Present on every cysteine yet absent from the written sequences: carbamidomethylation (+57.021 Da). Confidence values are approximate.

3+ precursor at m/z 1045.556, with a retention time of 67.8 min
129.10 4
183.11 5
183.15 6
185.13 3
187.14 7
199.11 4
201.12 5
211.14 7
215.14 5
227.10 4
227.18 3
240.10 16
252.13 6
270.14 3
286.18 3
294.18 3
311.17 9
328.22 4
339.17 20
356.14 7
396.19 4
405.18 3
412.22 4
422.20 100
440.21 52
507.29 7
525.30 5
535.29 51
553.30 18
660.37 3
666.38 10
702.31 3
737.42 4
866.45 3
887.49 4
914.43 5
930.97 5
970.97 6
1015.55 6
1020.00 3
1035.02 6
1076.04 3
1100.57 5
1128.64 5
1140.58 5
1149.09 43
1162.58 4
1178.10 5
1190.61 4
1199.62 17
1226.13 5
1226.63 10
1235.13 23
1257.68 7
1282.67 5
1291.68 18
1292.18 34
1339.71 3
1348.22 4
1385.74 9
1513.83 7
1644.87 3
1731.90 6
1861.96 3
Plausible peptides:
  [-17.0265]-QQVTILATPLPEESMKQELQNLRDEIK	0.99
Modifications: cyclisation to pyroglutamate on the N-terminus
Formula: C136H228N36O46S
Calculated mass: 3133.6329 Da
Intensity explained: 93%
Bond coverage: 18 of 26
Protein's organism: Homo sapiens
Residues the ladder does not order: Q1-Q2, L10-E12, N21-L22, R23-K27
Fragment annotation:
129.10 4 y1-H2O
183.11 5 internal VT-H2O
183.15 6 internal PL-CO
185.13 3 internal LA
187.14 7 internal TI-CO
199.11 4 internal TP
201.12 5 internal VT
211.14 7 internal PL
215.14 5 internal TI
227.10 4 internal PE
227.18 3 internal IL
240.10 16 b2
252.13 6 internal ATP-H2O
270.14 3 internal ATP
286.18 3 internal LAT
294.18 3 unknown
311.17 9 a3
328.22 4 internal TIL
339.17 20 b3
356.14 7 internal PEE
396.19 4 unknown
405.18 3 unknown
412.22 4 a4
422.20 100 b4-H2O
440.21 52 b4
507.29 7 unknown
525.30 5 a5
535.29 51 b5-H2O
553.30 18 b5
660.37 3 y5
666.38 10 b6
702.31 3 internal PEESMK
737.42 4 b7
866.45 3 y14²⁺
887.49 4 y7
914.43 5 unknown
930.97 5 y15²⁺
970.97 6 unknown
1015.55 6 y8
1020.00 3 unknown
1035.02 6 y17-H2O²⁺
1076.04 3 unknown
1100.57 5 y18²⁺
1128.64 5 y9
1140.58 5 y19-NH3²⁺
1149.09 43 y19²⁺
1162.58 4 unknown
1178.10 5 unknown
1190.61 4 y20-H2O²⁺
1199.62 17 y20²⁺
1226.13 5 y21-H2O²⁺
1226.63 10 y21-NH3²⁺
1235.13 23 y21²⁺
1257.68 7 y10
1282.67 5 y22-H2O²⁺
1291.68 18 y22²⁺
1292.18 34 y22²⁺ M+1
1339.71 3 y23-NH3²⁺
1348.22 4 y23²⁺
1385.74 9 y11
1513.83 7 y12
1644.87 3 y13
1731.90 6 y14
1861.96 3 unknown

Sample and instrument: Material from Homo sapiens was analysed. Sample details: clinical group: histologically normal; time: fetal; material: testis; extract: basic reversed-phase peptide fractionation; method: basic reversed-phase fractionation, LTQ Orbitrap Elite; fraction: 11. Digestion protease: trypsin. MS2 fragmentation method: HCD.